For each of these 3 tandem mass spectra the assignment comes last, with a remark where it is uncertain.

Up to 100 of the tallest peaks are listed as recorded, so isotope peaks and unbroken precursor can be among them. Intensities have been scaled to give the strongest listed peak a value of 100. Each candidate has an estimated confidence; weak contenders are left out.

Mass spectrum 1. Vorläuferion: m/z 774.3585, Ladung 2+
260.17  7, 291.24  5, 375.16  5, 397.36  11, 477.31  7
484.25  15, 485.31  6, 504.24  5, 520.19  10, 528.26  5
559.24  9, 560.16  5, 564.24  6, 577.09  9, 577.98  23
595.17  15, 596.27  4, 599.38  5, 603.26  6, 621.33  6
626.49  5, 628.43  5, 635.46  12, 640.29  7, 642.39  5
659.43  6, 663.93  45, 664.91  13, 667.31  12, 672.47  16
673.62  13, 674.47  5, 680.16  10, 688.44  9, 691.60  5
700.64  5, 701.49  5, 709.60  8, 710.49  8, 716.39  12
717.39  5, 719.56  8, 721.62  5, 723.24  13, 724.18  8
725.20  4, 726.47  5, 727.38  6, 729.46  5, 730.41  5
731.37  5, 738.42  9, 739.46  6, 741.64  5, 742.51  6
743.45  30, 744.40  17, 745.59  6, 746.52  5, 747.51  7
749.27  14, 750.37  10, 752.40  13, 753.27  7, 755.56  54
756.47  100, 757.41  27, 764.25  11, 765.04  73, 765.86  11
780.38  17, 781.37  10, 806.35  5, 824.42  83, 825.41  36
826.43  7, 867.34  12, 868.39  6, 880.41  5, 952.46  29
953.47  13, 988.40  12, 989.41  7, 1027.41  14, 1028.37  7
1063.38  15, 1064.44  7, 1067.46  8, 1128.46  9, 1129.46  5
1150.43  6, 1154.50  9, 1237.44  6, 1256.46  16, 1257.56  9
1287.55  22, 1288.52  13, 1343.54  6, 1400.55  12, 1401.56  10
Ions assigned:
- 824.42: y8
- 765.04: prec-H2O 2+
- 663.93: y13 2+
- 825.41: y8 13C
- 952.46: y9
- 577.98: y11 2+
- 484.25: y4
- 595.17: b6
- 1063.38: b11
- 953.47: y9 13C
- 723.24: b7
- 1400.55: b14
- 635.46: y12 2+
- 1401.56: b14 13C
- 577.09: b6-H2O
- 1154.50: y11
- 1067.46: y10
- 260.17: b3-H2O
- 1064.44: b11 13C
- 640.29: y6
- 485.31: y4 13C
- 727.38: y7
- 1237.44: b13
- 1150.43: b12
- 375.16: b4-H2O
- 806.35: y8-H2O
- 596.27: b6 13C
Suggested sequence: GYGDSDKPSGVSSYK as its M+1 isotope 0.99

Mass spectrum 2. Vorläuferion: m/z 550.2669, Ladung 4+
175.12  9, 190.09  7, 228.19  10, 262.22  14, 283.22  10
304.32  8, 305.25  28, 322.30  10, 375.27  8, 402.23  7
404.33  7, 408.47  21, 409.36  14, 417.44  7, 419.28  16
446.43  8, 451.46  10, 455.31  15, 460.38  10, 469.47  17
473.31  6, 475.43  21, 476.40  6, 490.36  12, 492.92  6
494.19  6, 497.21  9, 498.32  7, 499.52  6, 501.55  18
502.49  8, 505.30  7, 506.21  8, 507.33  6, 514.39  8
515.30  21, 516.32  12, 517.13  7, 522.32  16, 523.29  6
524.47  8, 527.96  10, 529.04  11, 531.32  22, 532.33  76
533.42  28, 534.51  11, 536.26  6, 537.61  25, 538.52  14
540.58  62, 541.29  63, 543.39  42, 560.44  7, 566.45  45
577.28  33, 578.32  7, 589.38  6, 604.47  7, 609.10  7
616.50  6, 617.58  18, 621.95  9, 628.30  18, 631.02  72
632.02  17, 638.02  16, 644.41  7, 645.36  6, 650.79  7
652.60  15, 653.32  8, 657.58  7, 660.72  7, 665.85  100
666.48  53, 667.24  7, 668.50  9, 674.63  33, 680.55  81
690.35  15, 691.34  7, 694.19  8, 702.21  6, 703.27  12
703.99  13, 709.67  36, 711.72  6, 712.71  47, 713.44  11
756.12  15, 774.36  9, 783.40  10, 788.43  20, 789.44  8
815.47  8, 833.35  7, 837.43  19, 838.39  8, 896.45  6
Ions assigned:
- 680.55: y16 3+
- 631.02: y10 2+
- 712.71: y11 2+
- 566.45: y9 2+
- 709.67: y17 3+
- 788.43: y6
- 469.47: b8 2+ or y11-H2O 3+
- 756.12: y12 2+
- 451.46: y7 2+
- 783.40: b13 2+
- 175.12: y1
- 774.36: b7
- 789.44: y6 13C
- 404.33: y3
Suggested sequence: ASQREDSYEETIRDLTQR as its M+1 isotope 0.99

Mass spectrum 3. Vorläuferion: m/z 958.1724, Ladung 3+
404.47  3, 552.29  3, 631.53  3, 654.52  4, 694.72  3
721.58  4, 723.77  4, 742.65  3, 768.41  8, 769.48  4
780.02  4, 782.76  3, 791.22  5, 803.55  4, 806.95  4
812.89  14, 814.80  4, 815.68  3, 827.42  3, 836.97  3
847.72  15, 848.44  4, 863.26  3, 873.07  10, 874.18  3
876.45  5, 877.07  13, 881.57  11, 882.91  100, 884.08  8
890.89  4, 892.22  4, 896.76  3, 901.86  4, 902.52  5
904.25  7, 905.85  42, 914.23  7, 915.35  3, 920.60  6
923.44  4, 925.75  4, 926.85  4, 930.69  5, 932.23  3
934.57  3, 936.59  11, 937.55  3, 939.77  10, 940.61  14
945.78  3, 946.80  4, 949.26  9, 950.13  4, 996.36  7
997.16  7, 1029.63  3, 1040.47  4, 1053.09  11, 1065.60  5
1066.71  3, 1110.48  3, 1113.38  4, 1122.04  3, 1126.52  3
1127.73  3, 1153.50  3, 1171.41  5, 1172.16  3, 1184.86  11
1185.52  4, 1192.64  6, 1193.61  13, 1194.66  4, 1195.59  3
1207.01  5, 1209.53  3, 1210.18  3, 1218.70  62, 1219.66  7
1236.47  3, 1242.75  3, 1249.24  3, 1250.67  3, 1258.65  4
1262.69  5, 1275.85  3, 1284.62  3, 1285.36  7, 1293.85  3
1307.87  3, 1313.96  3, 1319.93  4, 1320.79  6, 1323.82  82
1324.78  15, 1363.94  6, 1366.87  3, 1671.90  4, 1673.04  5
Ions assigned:
- 882.91: y24 3+
- 1323.82: y24 2+
- 1218.70: y22 2+
- 812.89: y22 3+
- 1053.09: b19 2+
- 881.57: y8
- 768.41: y7
- 1065.60: y10
- 769.48: y7 13C
- 1066.71: y10 13C
Suggested sequence: IIPIPIN(deam)EEQKTEGDEIAINSYVASK 0.80; or IIPIPINEEQ(deam)KTEGDEIAINSYVASK 0.10

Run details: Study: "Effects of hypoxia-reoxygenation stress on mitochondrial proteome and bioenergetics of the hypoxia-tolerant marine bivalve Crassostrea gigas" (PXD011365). The biological material was derived from Magallana gigas. Experimental condition: material: gill mitochondria; extract: phosphoprotein-enriched mitochondrial proteins. Enzyme: trypsin. Low-resolution MS/MS; allow 0.5 m/z on fragment masses.